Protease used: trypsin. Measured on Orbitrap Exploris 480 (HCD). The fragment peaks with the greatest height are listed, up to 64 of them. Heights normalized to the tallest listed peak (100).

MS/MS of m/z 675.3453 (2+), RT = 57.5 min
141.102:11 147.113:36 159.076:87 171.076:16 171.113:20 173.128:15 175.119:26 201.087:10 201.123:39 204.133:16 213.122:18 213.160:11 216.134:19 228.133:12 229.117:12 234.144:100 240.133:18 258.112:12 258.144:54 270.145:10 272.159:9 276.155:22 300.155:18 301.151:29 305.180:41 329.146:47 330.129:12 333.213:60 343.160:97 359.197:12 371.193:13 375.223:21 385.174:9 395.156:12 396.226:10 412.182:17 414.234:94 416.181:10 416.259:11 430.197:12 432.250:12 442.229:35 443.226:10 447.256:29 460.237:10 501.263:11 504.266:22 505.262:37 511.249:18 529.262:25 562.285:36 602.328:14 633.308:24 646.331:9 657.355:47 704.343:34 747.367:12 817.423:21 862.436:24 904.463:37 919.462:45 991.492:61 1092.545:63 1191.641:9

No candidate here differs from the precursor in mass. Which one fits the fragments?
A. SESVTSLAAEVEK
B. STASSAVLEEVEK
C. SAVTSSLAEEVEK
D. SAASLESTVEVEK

C, peptide SAVTSSLAEEVEK. A count of matched b and y ions gives 6 for A, 5 for B, 13 for C and 5 for D.

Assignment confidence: confident
Assigned peaks:
- 147.113: y1
- 276.155: y2
- 375.223: y3
- 504.266: y4
- 633.308: y5
- 704.343: y6
- 817.423: y7
- 904.463: y8
- 991.492: y9
- 1092.545: y10
- 159.076: b2
- 258.144: b3
- 359.197: b4
- 240.133: b3-18
- 272.159: internal AVT
- 330.129: internal AEE